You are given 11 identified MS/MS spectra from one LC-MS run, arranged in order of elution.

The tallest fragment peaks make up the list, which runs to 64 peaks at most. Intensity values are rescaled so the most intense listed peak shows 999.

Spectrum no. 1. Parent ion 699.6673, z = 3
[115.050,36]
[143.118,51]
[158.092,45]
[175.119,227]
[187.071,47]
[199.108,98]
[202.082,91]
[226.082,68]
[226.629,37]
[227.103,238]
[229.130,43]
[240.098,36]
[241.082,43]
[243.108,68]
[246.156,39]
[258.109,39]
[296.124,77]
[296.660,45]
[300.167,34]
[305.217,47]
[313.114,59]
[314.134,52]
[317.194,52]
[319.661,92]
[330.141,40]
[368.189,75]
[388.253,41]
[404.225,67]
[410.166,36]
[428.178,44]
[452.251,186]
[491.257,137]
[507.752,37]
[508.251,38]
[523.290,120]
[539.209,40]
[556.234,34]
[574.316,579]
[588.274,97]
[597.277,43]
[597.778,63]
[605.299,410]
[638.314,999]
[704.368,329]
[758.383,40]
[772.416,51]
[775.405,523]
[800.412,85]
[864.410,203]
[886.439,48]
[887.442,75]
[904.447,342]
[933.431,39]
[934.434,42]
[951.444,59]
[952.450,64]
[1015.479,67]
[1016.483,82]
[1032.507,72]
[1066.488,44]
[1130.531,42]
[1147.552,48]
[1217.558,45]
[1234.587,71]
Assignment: (tmtpro)-M(ox)ADPESNQEAVNSSAAR
Confidence in the match: 99%
Alternative assignments: none
Fragment assignments:
y(1)-NH3	158.092
y(1)	175.119
internal AD	187.071
internal PE-CO	199.108
internal SN	202.082
internal PE	227.103
y(2)-NH3	229.130
internal QE-H2O	240.098
internal NQ	243.108
y(2)	246.156
internal QE	258.109
internal PES-H2O	296.124
y(3)-NH3	300.167
cleaved tag	305.217
internal PES	314.134
y(3)	317.194
internal SNQ	330.141
y(4)	404.225
internal PESN	428.178
b(1)	452.251
y(5)	491.257
y(10)-H2O++	507.752
y(10)-H2O++ 13C	508.251
b(2)	523.290
internal PESNQ	556.234
b(3)-CH4SO	574.316
y(6)-NH3	588.274
y(6)	605.299
b(3)	638.314
y(7)	704.368
y(8)-NH3	758.383
y(8)	775.405
b(5)-CH4SO	800.412
b(5)	864.410
y(9)-H2O	886.439
b(6)-CH4SO	887.442
y(9)	904.447
b(6)-H2O	933.431
b(6)-H2O 13C	934.434
b(6)	951.444
b(6) 13C	952.450
y(10)-NH3	1015.479
y(10)-NH3 13C	1016.483
y(10)	1032.507

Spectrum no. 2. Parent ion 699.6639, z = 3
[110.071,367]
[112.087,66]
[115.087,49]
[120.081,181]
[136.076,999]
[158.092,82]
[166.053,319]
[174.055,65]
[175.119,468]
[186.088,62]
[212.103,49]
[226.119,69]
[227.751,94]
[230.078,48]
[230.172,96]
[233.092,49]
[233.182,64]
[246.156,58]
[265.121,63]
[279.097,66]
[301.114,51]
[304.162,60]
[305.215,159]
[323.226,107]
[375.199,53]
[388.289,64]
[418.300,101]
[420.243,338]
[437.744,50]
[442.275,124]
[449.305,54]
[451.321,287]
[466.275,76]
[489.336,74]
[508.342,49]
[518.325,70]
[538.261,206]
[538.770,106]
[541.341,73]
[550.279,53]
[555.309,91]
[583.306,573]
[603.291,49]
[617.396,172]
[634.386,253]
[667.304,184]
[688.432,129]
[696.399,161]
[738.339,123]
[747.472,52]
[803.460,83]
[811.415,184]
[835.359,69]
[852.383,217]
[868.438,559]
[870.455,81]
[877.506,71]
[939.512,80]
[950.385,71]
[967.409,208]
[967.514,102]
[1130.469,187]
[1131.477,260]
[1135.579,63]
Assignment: (tmtpro)-DYIDGVYDNAEYAER
Confidence in the match: 99%
Alternative assignments: none
Fragment assignments:
imm R-NH3	112.087
imm Y	136.076
y(1)-NH3	158.092
y(1)	175.119
internal NA	186.088
internal DN	230.078
internal YD	279.097
internal DNA	301.114
y(2)	304.162
cleaved tag	305.215
y(3)	375.199
b(1)	420.243
y(4)	538.261
a(2)	555.309
b(2)	583.306
y(5)	667.304
y(6)	738.339
b(4)	811.415
y(7)-NH3	835.359
y(7)	852.383
b(5)	868.438
a(6)	939.512
y(8)-NH3	950.385
y(8)	967.409
b(6)	967.514
y(9)	1130.469
y(9) 13C	1131.477

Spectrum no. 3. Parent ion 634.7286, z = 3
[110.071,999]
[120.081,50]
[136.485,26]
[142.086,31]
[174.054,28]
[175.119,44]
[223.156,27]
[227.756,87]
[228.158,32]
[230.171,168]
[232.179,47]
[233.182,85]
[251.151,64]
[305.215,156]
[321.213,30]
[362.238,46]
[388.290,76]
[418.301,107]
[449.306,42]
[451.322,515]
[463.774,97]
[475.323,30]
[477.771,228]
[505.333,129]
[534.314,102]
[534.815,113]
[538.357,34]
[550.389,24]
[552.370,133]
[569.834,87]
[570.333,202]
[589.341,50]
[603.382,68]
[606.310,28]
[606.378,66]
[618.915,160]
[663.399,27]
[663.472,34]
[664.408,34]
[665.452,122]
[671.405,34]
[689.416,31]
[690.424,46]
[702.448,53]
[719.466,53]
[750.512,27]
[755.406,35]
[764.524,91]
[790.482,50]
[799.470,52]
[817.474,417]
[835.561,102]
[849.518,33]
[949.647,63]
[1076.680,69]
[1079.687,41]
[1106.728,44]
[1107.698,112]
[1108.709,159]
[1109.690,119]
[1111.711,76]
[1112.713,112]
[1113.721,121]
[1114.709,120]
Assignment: (tmtpro)-LSPSQHLAVLTK(tmtpro)
Confidence in the match: 99%
Alternative assignments: none
Fragment assignments:
imm H	110.071
internal HL-CO	223.156
internal HL	251.151
cleaved tag	305.215
b(1)	418.301
y(1)	451.322
b(6)++	477.771
b(2)	505.333
b(7)++	534.314
b(7)++ 13C	534.815
y(2)	552.370
b(8)++	569.834
y(3)	665.452
b(4)-H2O	671.405
b(4)	689.416
y(10)-H2O++	690.424
y(4)	764.524
b(5)-H2O	799.470
b(5)	817.474
y(5)	835.561

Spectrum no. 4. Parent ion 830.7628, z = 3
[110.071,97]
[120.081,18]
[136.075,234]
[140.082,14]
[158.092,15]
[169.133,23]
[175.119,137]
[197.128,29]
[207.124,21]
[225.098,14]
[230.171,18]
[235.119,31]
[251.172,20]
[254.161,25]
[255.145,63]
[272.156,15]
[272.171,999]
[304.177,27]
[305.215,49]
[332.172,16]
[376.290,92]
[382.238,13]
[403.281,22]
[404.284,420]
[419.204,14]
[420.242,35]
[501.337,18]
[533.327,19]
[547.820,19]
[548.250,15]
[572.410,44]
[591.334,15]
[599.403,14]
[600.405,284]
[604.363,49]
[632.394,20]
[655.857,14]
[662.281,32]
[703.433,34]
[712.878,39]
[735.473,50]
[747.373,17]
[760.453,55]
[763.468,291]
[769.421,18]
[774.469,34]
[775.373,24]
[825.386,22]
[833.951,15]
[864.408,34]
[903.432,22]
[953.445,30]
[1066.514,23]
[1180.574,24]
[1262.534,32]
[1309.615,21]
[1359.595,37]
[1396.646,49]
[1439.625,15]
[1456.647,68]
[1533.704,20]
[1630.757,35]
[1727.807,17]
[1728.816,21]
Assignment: (tmtpro)-VPVYPPHSENIQYFQDPR
Confidence in the match: 99%
Alternative assignments: none
Fragment assignments:
imm H	110.071
imm F	120.081
imm Y	136.075
y(1)-NH3	158.092
internal PV-CO	169.133
y(1)	175.119
internal PV	197.128
internal PH-CO	207.124
internal HS	225.098
internal PH	235.119
y(2)-H2O	254.161
y(2)-NH3	255.145
y(2)	272.171
cleaved tag	305.215
internal PPH	332.172
a(1)	376.290
b(1)	404.284
internal PPHS	419.204
b(2)	501.337
b(7)++	547.820
internal PPHSE	548.250
a(3)	572.410
b(8)++	591.334
b(3)	600.405
b(9)++	655.857
b(10)++	712.878
a(4)	735.473
b(4)	763.468
b(11)++	769.421
y(6)	825.386
y(14)++	864.408
y(7)	953.445
y(9)	1180.574
y(10)	1309.615
y(11)	1396.646
y(12)	1533.704
y(13)	1630.757
y(14)	1727.807
y(14) 13C	1728.816

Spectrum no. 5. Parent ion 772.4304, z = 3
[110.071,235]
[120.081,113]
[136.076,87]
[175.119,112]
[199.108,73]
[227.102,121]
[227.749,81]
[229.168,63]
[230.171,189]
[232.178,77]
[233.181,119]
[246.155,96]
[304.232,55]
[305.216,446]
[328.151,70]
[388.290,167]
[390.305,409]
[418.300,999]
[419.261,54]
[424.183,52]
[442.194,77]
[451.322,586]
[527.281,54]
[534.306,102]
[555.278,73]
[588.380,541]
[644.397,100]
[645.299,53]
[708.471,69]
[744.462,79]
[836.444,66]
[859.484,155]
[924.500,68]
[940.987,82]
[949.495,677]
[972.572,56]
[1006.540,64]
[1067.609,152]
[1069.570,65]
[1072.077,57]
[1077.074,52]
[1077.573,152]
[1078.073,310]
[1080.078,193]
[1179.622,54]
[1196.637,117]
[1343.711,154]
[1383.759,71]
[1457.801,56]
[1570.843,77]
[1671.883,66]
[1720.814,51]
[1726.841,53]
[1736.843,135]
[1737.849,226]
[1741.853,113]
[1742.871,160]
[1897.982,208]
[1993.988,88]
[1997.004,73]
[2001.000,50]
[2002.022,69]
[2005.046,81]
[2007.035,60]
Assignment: (tmtpro)-LPETNLFETEETRK(tmtpro)
Confidence in the match: 99%
Alternative assignments: none
Fragment assignments:
imm F	120.081
internal PE-CO	199.108
internal PE	227.102
cleaved tag	305.216
internal PET	328.151
a(1)	390.305
b(1)	418.300
y(4)++	419.261
internal PETN	442.194
y(1)	451.322
y(6)++	534.306
internal PETNL	555.278
b(3)	644.397
y(3)	708.471
y(11)++	836.444
b(5)	859.484
y(13)-NH3++	940.987
y(13)++	949.495
b(6)	972.572
y(6)	1067.609
y(7)-NH3	1179.622
y(7)	1196.637
y(8)	1343.711
y(10)	1570.843
y(11)	1671.883
y(13)	1897.982

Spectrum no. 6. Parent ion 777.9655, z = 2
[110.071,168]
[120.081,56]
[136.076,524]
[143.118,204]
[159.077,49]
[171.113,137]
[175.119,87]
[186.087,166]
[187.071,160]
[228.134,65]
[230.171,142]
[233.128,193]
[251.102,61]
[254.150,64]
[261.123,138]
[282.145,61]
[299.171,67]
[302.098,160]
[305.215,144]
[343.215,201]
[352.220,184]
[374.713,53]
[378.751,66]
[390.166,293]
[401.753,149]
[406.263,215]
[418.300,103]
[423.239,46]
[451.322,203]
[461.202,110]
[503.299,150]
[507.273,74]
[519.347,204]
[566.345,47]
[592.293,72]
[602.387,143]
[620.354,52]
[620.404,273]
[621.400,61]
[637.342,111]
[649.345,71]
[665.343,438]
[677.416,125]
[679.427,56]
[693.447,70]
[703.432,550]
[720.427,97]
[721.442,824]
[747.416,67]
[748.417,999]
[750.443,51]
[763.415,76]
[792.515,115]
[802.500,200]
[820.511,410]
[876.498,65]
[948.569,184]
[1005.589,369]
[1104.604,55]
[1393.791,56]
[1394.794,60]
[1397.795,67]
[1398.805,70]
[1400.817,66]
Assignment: (tmtpro)-LSEELLDK(tmtpro)
Confidence in the match: 90%
Alternative assignments: none
Fragment assignments:
cleaved tag	305.215
b(1)	418.300
y(1)	451.322
y(2)	566.345
y(3)	679.427
b(4)	763.415
y(4)	792.515
b(5)	876.498
b(7)	1104.604

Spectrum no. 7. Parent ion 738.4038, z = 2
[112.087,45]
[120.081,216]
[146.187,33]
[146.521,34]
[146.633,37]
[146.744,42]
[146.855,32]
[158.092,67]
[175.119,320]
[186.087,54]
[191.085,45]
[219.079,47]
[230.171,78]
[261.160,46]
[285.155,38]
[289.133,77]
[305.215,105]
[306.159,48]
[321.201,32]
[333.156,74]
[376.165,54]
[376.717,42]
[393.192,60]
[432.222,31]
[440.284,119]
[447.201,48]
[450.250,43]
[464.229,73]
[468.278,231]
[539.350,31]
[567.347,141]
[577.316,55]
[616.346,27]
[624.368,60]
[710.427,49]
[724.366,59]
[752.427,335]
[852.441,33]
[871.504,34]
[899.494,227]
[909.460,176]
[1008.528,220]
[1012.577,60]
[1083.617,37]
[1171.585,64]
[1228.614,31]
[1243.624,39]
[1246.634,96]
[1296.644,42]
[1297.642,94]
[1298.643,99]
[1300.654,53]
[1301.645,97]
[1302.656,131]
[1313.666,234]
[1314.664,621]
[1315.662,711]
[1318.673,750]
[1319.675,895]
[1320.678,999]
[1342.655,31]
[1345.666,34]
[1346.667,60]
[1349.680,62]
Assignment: (tmtpro)-YVGQFLASMR
Confidence in the match: 99%
Alternative assignments: none
Fragment assignments:
imm R-NH3	112.087
imm F	120.081
y(1)-NH3	158.092
y(1)	175.119
internal VGQ	285.155
y(2)-NH3	289.133
cleaved tag	305.215
y(2)	306.159
internal GQF	333.156
y(3)-NH3	376.165
y(3)	393.192
internal VGQF	432.222
a(1)	440.284
y(4)-NH3	447.201
y(4)	464.229
b(1)	468.278
a(2)	539.350
b(2)	567.347
y(5)	577.316
b(3)	624.368
b(4)	752.427
y(7)	852.441
a(5)	871.504
b(5)	899.494
y(8)	909.460
y(9)	1008.528
b(6)	1012.577
b(7)	1083.617

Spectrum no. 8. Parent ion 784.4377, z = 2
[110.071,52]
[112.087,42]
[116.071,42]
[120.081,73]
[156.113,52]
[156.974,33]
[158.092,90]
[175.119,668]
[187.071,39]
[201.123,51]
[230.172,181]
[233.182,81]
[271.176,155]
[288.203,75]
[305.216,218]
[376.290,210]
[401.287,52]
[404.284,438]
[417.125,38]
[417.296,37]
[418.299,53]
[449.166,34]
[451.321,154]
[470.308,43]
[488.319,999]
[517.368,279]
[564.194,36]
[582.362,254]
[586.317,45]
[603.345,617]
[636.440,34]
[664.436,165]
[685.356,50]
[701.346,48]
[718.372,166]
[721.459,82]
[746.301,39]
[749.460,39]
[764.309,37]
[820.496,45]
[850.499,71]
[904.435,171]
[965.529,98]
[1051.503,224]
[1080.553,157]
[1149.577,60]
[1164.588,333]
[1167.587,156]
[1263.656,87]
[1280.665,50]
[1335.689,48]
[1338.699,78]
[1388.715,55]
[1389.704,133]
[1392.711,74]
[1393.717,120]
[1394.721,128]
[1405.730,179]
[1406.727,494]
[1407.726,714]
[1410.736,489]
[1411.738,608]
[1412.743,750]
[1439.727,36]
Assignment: (tmtpro)-VLFGEDDSLLR
Confidence in the match: 99%
Alternative assignments: none
Fragment assignments:
imm R-NH3	112.087
imm F	120.081
y(1)-NH3	158.092
y(1)	175.119
internal GE	187.071
internal SL	201.123
y(2)-NH3	271.176
y(2)	288.203
cleaved tag	305.216
a(1)	376.290
y(3)	401.287
b(1)	404.284
internal GEDD	417.125
internal FGED	449.166
y(4)-H2O	470.308
y(4)	488.319
b(2)	517.368
y(5)-NH3	586.317
y(5)	603.345
a(3)	636.440
b(3)	664.436
y(6)-NH3	701.346
y(6)	718.372
b(4)	721.459
b(5)	850.499
y(8)	904.435
b(6)	965.529
y(9)	1051.503
b(7)	1080.553
b(8)-H2O	1149.577
y(10)	1164.588
b(8)	1167.587
b(9)	1280.665

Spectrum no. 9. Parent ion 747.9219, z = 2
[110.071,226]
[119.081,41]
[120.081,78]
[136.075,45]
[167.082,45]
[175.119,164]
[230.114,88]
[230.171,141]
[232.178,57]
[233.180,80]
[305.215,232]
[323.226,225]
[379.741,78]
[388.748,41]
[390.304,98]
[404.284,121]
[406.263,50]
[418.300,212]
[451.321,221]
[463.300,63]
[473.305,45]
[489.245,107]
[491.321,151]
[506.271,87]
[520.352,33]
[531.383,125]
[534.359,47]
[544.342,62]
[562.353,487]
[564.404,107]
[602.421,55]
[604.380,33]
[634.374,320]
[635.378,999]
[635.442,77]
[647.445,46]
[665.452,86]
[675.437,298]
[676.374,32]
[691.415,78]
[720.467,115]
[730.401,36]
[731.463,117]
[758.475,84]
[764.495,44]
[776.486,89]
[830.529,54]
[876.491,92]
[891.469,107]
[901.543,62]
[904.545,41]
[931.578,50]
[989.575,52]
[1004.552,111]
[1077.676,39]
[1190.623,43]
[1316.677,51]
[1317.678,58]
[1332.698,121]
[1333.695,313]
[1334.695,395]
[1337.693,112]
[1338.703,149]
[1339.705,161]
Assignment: (tmtpro)-WLGSAGLPSFR
Confidence in the match: 90%
Alternative assignments: none
Fragment assignments:
imm F	120.081
y(1)	175.119
cleaved tag	305.215
a(1)	463.300
y(4)-NH3	489.245
y(4)	506.271
b(2)	604.380
y(6)	676.374
b(6)	876.491
y(9)	891.469
b(7)	989.575
y(10)	1004.552

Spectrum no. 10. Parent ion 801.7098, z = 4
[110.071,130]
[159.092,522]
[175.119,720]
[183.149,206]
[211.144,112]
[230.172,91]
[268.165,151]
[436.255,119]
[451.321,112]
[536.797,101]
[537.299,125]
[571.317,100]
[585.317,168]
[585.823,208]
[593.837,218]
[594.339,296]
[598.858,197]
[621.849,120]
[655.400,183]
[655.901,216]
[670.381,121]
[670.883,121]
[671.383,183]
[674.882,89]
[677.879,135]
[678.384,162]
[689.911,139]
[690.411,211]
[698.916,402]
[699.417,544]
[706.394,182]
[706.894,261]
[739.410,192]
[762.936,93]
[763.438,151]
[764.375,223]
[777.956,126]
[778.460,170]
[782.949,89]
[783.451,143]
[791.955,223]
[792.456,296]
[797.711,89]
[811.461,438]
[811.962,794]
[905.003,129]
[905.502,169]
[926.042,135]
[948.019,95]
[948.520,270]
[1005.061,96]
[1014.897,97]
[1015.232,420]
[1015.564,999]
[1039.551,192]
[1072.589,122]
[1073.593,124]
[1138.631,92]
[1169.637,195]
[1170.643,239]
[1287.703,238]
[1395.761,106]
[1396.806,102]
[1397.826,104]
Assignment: (tmtpro)-AVRPGSGGPLLSWPLGPAPPPRPPQLER
Confidence in the match: 90%
Alternative assignments: none
Fragment assignments:
imm W	159.092
y(1)	175.119
internal GPL	268.165
internal PPQL	436.255
y(9)-NH3++	536.797
y(9)-NH3++ 13C	537.299
y(10)++	593.837
y(10)++ 13C	594.339
b(10)++	598.858
b(11)++	655.400
b(11)++ 13C	655.901
y(12)++	677.879
y(12)++ 13C	678.384
b(12)-H2O++	689.911
b(12)-H2O++ 13C	690.411
b(12)++	698.916
b(12)++ 13C	699.417
y(13)++	706.394
y(13)++ 13C	706.894
y(6)	739.410
y(14)++	762.936
y(14)++ 13C	763.438
b(13)-H2O++	782.949
b(13)-H2O++ 13C	783.451
b(13)++	791.955
b(13)++ 13C	792.456
y(15)++	811.461
y(15)++ 13C	811.962
y(17)++	948.019
y(9)-NH3	1072.589
y(9)-NH3 13C	1073.593
y(10)-NH3	1169.637
y(10)-NH3 13C	1170.643

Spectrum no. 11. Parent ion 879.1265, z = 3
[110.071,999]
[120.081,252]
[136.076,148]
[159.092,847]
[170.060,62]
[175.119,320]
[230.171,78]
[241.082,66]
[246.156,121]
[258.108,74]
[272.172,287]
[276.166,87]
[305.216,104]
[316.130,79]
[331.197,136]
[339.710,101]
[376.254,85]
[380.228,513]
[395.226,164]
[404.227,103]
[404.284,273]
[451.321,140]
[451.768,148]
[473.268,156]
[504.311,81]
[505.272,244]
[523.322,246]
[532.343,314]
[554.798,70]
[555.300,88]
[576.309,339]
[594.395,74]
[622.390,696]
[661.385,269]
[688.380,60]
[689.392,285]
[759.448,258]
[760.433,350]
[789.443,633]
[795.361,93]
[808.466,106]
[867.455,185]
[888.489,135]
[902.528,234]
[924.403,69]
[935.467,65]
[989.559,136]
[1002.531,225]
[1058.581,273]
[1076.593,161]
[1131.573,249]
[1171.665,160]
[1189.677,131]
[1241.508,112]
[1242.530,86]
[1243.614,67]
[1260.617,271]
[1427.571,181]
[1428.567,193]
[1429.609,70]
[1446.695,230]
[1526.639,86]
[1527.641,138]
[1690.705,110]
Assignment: (tmtpro)-VQEQLSSLWEENQALATQTR
Confidence in the match: 99%
Alternative assignments: none
Fragment assignments:
imm W	159.092
y(1)	175.119
internal QE	258.108
y(2)	276.166
cleaved tag	305.216
internal WE	316.130
y(3)	404.227
b(1)	404.284
y(4)	505.272
b(2)	532.343
y(5)	576.309
b(3)	661.385
y(6)	689.392
y(7)	760.433
b(4)	789.443
y(8)	888.489
b(5)	902.528
b(6)	989.559
y(9)	1002.531
b(7)-H2O	1058.581
b(7)	1076.593
y(10)	1131.573
b(8)-H2O	1171.665
b(8)	1189.677
y(11)	1260.617
y(12)	1446.695
Probably co-isolated: (tmtpro)-AFVHWYVGEGMEEGEFSEAR (3+, m/z 878.75): y(2) 246.156, b(2) 523.322, b(3) 622.390, b(4) 759.448, y(7) 795.361, y(8) 924.403, y(11) 1241.508, y(13) 1427.571, y(14) 1526.639

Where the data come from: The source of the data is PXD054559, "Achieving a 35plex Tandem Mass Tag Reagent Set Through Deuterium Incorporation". The sample comes from Homo sapiens. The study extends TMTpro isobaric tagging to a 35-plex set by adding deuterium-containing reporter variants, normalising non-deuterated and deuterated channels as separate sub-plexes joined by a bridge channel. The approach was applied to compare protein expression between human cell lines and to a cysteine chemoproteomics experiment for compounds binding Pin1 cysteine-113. The sample: material: cells. The digesting enzyme was trypsin. Fragmentation was done with HCD.